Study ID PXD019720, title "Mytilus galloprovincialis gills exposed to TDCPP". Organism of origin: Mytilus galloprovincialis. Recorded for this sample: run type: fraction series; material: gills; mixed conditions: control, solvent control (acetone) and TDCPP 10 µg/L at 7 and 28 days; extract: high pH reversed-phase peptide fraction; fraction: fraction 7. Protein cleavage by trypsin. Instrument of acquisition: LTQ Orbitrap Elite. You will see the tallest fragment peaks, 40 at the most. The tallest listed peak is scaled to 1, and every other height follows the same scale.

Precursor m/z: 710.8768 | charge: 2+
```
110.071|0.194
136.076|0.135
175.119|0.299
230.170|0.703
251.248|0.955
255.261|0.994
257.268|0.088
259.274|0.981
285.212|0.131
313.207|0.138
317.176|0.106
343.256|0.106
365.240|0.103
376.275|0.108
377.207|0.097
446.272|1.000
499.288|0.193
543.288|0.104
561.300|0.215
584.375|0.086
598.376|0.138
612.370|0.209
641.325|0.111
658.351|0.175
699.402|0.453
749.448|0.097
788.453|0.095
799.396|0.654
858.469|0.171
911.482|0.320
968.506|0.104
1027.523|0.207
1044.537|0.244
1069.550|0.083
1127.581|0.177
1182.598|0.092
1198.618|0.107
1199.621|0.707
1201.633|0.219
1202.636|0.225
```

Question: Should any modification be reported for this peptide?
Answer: Yes, the peptide carries a TMT 6/10/11-plex tag on the N-terminus, oxidation on M1 and deamidation on N6.

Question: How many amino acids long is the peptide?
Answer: 10 residues long.

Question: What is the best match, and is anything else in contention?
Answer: [TMT6plex]-M[Oxidation]WLSPN[Deamidated]GTIR
Assignment confidence: 0.98

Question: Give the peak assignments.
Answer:
* 175.119 = y_1
* 230.170 = cleaved tag
* 377.207 = b_1
* 446.272 = y_4
* 499.288 = b_2-CH4SO
* 543.288 = y_5-H2O
* 561.300 = y_5
* 612.370 = b_3-CH4SO
* 641.325 = y_6-NH3
* 658.351 = y_6
* 699.402 = b_4-CH4SO
* 858.469 = y_8
* 911.482 = b_6-CH4SO
* 968.506 = b_7-CH4SO
* 1027.523 = y_9-NH3
* 1069.550 = b_8-CH4SO

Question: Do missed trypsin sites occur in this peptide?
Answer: No missed cleavages.

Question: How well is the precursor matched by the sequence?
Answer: Theory gives m/z 710.8764; the error is then +0.5 ppm.

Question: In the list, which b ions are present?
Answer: b1.